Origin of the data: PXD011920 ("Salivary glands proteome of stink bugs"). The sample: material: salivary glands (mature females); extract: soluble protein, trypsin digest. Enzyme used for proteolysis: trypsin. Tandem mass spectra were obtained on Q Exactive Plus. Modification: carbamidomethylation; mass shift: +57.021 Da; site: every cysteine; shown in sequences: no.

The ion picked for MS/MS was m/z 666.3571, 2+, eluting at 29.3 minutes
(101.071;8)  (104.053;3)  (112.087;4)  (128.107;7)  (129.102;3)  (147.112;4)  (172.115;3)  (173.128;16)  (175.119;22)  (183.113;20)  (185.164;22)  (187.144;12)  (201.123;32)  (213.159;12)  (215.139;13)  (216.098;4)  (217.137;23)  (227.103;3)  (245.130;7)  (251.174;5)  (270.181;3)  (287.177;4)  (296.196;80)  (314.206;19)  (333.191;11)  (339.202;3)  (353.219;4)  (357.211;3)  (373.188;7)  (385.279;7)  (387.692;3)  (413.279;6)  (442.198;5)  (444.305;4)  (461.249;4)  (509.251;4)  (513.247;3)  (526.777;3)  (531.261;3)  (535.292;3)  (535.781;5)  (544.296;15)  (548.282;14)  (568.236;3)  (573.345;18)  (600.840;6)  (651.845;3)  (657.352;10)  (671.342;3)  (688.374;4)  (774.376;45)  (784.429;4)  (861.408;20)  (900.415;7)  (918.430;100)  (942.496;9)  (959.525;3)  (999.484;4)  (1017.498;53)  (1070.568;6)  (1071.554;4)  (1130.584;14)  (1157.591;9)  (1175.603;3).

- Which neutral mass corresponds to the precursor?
  1330.700 Da = 2 × (m/z − 1.00728).

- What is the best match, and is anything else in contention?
  MIQSALDELRR
Assignment confidence: confident, 99%

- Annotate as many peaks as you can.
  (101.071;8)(Q immonium)  (104.053;3)(M immonium)  (112.087;4)(R-NH3 immonium)  (128.107;7)(none)  (129.102;3)(none)  (147.112;4)(none)  (172.115;3)(none)  (173.128;16)(none)  (175.119;22)(y1)  (183.113;20)(none)  (185.164;22)(none)  (187.144;12)(none)  (201.123;32)(none)  (213.159;12)(none)  (215.139;13)(none)  (216.098;4)(none)  (217.137;23)(a2)  (227.103;3)(none)  (245.130;7)(b2)  (251.174;5)(none)  (270.181;3)(none)  (287.177;4)(none)  (296.196;80)(none)  (314.206;19)(none)  (333.191;11)(none)  (339.202;3)(none)  (353.219;4)(none)  (357.211;3)(none)  (373.188;7)(b3)  (385.279;7)(none)  (387.692;3)(none)  (413.279;6)(none)  (442.198;5)(none)  (444.305;4)(y3)  (461.249;4)(none)  (509.251;4)(none)  (513.247;3)(b5-H2O)  (526.777;3)(none)  (531.261;3)(b5)  (535.292;3)(y9-H2O++)  (535.781;5)(y9-NH3++)  (544.296;15)(y9++)  (548.282;14)(none)  (568.236;3)(none)  (573.345;18)(y4)  (600.840;6)(y10++)  (651.845;3)(none)  (657.352;10)(p-H2O++)  (671.342;3)(y5-NH3)  (688.374;4)(y5)  (774.376;45)(none)  (784.429;4)(y6-NH3)  (861.408;20)(none)  (900.415;7)(none)  (918.430;100)(none)  (942.496;9)(y8-NH3)  (959.525;3)(y8)  (999.484;4)(none)  (1017.498;53)(none)  (1070.568;6)(y9-NH3)  (1071.554;4)(none)  (1130.584;14)(none)  (1157.591;9)(b10)  (1175.603;3)(none).
Another precursor seems to contribute: VTIVGSPESQWK, 2+, precursor 665.85. Ions: y1 147.112, b2 201.123, b3 314.206, y2 333.191, b4 413.279, y3 461.249, y4 548.282, y6 774.376, y7 861.408, y8 918.430, y9 1017.498, y10 1130.584